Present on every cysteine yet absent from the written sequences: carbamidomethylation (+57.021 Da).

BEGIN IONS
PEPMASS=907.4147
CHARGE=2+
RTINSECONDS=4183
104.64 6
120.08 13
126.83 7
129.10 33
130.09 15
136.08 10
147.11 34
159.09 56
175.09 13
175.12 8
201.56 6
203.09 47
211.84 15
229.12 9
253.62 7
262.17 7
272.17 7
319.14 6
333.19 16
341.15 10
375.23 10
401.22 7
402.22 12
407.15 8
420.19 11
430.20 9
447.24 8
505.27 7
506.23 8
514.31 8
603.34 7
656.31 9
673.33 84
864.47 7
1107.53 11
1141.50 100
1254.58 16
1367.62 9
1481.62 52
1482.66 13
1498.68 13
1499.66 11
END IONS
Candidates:
- MAIDEFYRDPENWK (confidence 99%)
Modified residues: none; Chemical formula: C82H116N20O25S; Calculated monoisotopic mass: 1812.8141 Da; Intensity explained: 76%; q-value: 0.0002; From protein: Peptidase, U32 family (CD630_12280, Q18B88); Location: 271-284; Taxon: Clostridioides difficile; Precursor neutral mass: 1812.815 Da
Ion assignments: y1 = 147.11, y2 = 333.19, y3 = 447.24, y5 = 673.33, y8 = 1107.53, y9 = 1254.58, y11 = 1498.68, b2 = 203.09, b9 = 1141.50, b11 = 1367.62, b12 = 1481.62, y1-H2O = 129.10, y1-NH3 = 130.09, y3-NH3 = 430.20, y5-NH3 = 656.31, a2 = 175.09, internal ID = 229.12, internal PEN = 341.15, imm. F = 120.08, imm. Y = 136.08, imm. W = 159.09

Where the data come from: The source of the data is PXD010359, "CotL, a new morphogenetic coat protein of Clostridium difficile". The sample comes from Clostridioides difficile 630. Sample details: strain: 630; material: spores; extract: total spore proteins, urea 8 M. Cleavage enzyme: trypsin. Which instrument and fragmentation? Q Exactive HF and HCD.